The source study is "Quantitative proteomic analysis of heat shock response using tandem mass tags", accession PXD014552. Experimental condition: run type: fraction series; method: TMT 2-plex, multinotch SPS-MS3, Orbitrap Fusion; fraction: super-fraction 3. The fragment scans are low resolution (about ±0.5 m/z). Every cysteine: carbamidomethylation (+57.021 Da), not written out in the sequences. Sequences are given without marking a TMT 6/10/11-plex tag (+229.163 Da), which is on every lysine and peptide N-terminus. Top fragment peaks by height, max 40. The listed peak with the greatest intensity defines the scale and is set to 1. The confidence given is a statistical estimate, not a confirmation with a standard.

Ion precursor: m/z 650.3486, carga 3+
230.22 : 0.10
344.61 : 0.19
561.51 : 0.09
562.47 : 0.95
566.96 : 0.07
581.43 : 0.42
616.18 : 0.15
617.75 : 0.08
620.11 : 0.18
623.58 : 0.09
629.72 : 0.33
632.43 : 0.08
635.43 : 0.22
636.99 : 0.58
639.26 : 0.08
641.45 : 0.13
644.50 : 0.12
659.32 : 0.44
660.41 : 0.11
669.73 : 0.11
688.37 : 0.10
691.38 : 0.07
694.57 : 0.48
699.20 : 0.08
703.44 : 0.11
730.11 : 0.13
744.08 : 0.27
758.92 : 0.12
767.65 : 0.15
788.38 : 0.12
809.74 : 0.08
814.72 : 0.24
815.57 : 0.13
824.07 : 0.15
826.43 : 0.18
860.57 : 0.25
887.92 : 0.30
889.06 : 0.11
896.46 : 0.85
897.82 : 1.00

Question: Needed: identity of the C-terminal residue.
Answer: Arginine, i.e. R.

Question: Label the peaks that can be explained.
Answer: 562.47 [y4], 691.38 [y5], 581.43 [y7++], 703.44 [y9++], 767.65 [y10++], 659.32 [b3], 788.38 [b4], 629.72 [b6++], 694.57 [b7++], 744.08 [b8++], 824.07 [b9++], 887.92 [b10++], 636.99 [y8-H2O++], 644.50 [p-H2O+++], 660.41 [b3 iso1]

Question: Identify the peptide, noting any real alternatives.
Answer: WQDELKEVCQR (confidence 99%)

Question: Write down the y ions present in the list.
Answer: y4, y5, y7, y9 and y10.